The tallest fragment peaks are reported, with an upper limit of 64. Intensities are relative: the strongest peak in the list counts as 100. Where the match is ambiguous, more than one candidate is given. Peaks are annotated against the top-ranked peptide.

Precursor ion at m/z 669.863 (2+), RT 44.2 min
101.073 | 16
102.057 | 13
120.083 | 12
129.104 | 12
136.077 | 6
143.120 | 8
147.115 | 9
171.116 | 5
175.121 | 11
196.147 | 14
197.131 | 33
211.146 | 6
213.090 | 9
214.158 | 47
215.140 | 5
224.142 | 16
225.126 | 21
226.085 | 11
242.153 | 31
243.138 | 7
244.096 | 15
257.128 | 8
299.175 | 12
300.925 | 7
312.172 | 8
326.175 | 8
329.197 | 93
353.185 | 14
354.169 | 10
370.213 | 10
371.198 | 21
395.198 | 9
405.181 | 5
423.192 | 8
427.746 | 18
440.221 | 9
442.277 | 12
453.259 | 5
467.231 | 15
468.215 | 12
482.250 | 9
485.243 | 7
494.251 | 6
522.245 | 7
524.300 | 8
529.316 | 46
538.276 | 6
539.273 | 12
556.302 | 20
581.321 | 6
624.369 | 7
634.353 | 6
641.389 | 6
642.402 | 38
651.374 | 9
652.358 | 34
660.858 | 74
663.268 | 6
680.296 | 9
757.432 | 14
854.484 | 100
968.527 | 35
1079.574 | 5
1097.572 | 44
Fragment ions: 175.121 [y1]; 329.197 [y3]; 529.316 [y5]; 642.402 [y6]; 757.432 [y7]; 854.484 [y8]; 427.746 [y8^2+]; 968.527 [y9]; 1097.572 [y10]; 242.153 [b2]; 371.198 [b3]; 485.243 [b4]; 312.172 [y3-NH3]; 370.213 [y7-H2O^2+]; 224.142 [b2-H2O]; 225.126 [b2-NH3]; 353.185 [b3-H2O]; 354.169 [b3-NH3]; 467.231 [b4-H2O]; 468.215 [b4-NH3]; 680.296 [b6-NH3]; 101.073 [a1]; 214.158 [a2]; 660.858 [p-H2O^2+]; 211.146 [int IP]; 213.090 [int PD]; 215.140 [int LE-CO]; 226.085 [int EN-H2O]; 243.138 [int LE]; 244.096 [int EN]; 326.175 [int PDI]; 440.221 [int NPDI]; 102.057 [immonium E]
Candidates, best first:
- QLENPDISIPGR (99%)
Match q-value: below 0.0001; Protein match: Bacteriocin immunity protein (KII88_04690, A0AB35FYR4); Taxon: Leuconostoc gelidum; Observed mass: 1337.711 Da; Order not shown by the fragments: Q1-L2, S8-I9, P10-G11

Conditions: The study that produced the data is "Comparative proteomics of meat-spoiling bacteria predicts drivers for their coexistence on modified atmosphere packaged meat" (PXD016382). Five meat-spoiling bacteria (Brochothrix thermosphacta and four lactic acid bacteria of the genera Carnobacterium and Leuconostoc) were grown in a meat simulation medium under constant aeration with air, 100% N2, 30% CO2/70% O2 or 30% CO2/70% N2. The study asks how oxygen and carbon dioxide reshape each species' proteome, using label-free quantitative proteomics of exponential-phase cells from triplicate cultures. Recorded for this sample: material: bacterial cells; medium: meat simulation medium; time: exponential growth phase. Proteolysis: trypsin. Fragmentation: HCD; instrument: Q Exactive HF-X.